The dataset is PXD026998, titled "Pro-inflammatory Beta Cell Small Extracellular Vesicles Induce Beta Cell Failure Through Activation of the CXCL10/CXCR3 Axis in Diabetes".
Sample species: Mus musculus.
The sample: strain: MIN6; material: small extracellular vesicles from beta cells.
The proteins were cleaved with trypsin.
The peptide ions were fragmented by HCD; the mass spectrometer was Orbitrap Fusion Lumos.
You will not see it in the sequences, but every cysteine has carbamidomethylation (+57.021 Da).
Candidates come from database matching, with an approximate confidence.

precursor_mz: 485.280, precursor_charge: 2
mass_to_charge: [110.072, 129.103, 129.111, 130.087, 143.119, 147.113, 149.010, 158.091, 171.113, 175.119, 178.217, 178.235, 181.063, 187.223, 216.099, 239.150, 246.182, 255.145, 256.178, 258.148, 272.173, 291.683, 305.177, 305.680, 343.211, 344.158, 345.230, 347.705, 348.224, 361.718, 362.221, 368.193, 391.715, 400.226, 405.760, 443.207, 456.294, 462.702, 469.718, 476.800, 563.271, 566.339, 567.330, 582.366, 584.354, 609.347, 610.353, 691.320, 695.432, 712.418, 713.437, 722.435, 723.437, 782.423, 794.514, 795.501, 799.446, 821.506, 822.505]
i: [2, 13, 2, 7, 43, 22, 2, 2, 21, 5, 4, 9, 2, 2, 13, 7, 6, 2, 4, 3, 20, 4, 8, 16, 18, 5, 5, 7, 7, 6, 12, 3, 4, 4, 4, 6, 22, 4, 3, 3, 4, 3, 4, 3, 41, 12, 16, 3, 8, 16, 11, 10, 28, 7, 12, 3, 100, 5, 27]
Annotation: 175.119 = y1 +R; 272.173 = y2 +P; 343.211 = y3 +A; 456.294 = y4 +L; 584.354 = y5 +Q; 712.418 = y6 +Q; 799.446 = y7 +S; 400.226 = y7^2; 171.113 = b2 +AV; 258.148 = b3 +S; 158.091 = y1-NH3; 255.145 = y2-NH3; 567.330 = y5-NH3; 782.423 = y7-NH3; 391.715 = y7-NH3^2; 368.193 = b4-H2O; 143.119 = a2; 216.099 = internal SQ; 344.158 = internal SQQ
Interpretation: AVSQQLAPR (prob. 0.99)
Modifications: none
Formula: C41H72N14O13
Theoretical neutral mass: 968.5403 Da
Matched intensity: 52%
Backbone bonds with an ion: 7 of 8
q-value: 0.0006
Protein match: Talin-1 (Tln1, P26039)
Organism: Mus musculus
Precursor neutral mass: 968.545 Da
Specificity: one end was not made by the enzyme